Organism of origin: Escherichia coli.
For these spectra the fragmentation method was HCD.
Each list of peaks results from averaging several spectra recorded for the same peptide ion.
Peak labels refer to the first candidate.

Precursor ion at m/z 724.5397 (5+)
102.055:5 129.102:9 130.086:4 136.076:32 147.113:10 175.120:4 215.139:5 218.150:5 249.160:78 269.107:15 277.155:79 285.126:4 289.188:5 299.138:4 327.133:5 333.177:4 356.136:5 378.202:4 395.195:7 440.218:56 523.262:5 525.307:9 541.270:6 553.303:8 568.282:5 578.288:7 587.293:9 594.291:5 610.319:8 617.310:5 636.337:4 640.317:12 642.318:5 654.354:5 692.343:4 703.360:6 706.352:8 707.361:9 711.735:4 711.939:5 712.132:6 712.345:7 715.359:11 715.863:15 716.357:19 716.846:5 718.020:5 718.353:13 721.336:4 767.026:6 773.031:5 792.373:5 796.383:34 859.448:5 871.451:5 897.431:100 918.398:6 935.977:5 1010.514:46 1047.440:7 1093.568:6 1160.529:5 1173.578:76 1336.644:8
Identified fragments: y1 +K 147.11, y5 541.27, y6 +T 642.32, y8 +EM(ox) 918.40, y9 +E 1047.44, y10 +L 1160.53, b2 +MH 269.11, b14++ 871.45, b19+++ 773.03, y1-H2O 129.10, y1-NH3 130.09, y5-H2O 523.26, precursor-CH4SO^5 711.74, imm(E) 102.06, precursor-CH4SO^5 isotope 711.94, precursor-CH4SO^5 2nd isotope 712.13, precursor-CH4SO^5 3rd isotope 712.35
First choice: MHQFDKVEMVQIVRPEDSM(ox)AALEEM(ox)TGHAEK
Confidence in the match: 55%
Other contenders: MHQFDKVEM(ox)VQIVRPEDSMAALEEM(ox)TGHAEK (35%)
Protein: Serine--tRNA ligase (serS, P0A8L1)
Protein's organism: Escherichia coli